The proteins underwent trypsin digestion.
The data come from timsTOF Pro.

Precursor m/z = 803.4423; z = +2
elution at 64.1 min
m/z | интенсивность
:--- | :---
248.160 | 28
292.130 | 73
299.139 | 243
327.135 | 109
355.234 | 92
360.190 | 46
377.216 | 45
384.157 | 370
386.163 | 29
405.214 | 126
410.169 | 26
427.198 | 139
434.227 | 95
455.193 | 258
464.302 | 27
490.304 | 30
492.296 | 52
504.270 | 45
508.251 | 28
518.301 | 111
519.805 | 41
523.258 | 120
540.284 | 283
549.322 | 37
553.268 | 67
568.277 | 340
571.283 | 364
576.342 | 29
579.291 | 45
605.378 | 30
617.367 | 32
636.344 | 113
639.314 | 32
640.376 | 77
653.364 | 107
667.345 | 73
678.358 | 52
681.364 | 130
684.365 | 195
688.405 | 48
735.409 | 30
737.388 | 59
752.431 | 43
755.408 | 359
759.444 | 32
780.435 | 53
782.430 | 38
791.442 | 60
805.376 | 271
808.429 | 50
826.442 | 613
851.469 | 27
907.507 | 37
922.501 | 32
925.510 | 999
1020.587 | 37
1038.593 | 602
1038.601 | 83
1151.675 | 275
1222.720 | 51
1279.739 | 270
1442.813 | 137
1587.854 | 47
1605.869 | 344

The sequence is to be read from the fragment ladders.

The neutral mass is 1604.870 Da for the 2+ precursor at m/z 803.4423.

From a start of water plus a proton (19.018), the y ions read from the C-terminal end:
y2 248.160: +229.142 = a gap, perhaps K + T
y? 434.227: +186.067 = a gap, perhaps W, or A + D, or E + G
y? 571.283: +137.056 = H
y? 684.365: +113.082 = L/I
y? 755.408: +71.043 = A
y? 826.442: +71.034 = A
y? 925.510: +99.068 = V
y? 1038.593: +113.083 = L/I
y? 1151.675: +113.082 = L/I
y? 1222.720: +71.045 = A
y? 1279.739: +57.019 = G
y? 1442.813: +163.074 = Y
Between the last y ion and the whole peptide (MH+): 163.06 = Y

Reading the b ions from the N-terminus, with a proton (1.007) as the start:
b2 327.135: +326.128 = tentatively Y + Y
b3 384.157: +57.022 = G
b4 455.193: +71.036 = A
b5 568.277: +113.084 = L/I
b6 681.364: +113.087 = L/I
b7 780.435: +99.071 = V
b8 851.469: +71.034 = A
b9 922.501: +71.032 = A

Result: YYGALLVAALH<gap 186.067><gap 229.142>, incomplete where a mass is shown. I and L are not distinguished.

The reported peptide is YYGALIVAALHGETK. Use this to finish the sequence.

GE weighs 186.064, for the gap of 186.067.
TK weighs 229.143, for the gap of 229.142.
The whole peptide comes to 1604.856 Da, against 1604.870 measured.

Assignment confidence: confident
Labelled peaks:
y2: 248.160
int YGA: 292.130
a2: 299.139
b2: 327.135
int GALI: 355.234
b3: 384.157
y8-NH3++: 405.214
a4: 427.198
y4: 434.227
b4: 455.193
y10++: 519.805
a5: 540.284
y5-H2O: 553.268
b5: 568.277
y5: 571.283
y11++: 576.342
y13++: 640.376
a6: 653.364
y6-NH3: 667.345
b6: 681.364
y6: 684.365
y7-H2O: 737.388
a7: 752.431
y7: 755.408
b7: 780.435
y8-H2O: 808.429
y8: 826.442
b8: 851.469
y9-H2O: 907.507
b9: 922.501
y9: 925.510
y10-H2O: 1020.587
y10: 1038.593
y11: 1151.675
y12: 1222.720
y13: 1279.739
y14: 1442.813
precursor: 1605.869